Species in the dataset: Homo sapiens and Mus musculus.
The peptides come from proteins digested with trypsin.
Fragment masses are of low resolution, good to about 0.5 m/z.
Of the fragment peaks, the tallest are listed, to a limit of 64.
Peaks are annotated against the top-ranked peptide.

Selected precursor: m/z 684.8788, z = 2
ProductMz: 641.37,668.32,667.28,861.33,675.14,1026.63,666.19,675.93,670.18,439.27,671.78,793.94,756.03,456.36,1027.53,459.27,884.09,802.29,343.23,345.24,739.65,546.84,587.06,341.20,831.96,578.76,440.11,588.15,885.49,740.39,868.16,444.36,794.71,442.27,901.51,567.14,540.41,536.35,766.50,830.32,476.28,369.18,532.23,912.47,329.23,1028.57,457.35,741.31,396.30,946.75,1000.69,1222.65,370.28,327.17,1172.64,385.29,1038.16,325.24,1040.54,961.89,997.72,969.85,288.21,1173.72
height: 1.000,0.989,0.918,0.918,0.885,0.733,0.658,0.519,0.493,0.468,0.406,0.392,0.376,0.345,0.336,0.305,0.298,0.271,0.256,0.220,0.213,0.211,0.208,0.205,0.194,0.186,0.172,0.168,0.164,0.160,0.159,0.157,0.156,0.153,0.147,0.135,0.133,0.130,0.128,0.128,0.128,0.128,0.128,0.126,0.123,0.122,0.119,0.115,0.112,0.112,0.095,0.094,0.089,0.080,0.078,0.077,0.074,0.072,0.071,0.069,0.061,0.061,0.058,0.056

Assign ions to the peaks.
343.23 -> y3 +PVK; 802.29 -> y7; 901.51 -> y8 +V; 1000.69 -> y9 +V; 1172.64 -> y11 +GD; 587.06 -> y11²⁺; 369.18 -> b4; 567.14 -> b6 +VV; 456.36 -> b9²⁺ +STR; 1026.63 -> b10 +D; 1222.65 -> b12 +PV; 325.24 -> y3-H2O; 341.20 -> a4; 1027.53 -> b10 13C; 1173.72 -> y11 13C

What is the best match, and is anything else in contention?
{"PVGDVVSTRDPVK": "99%"}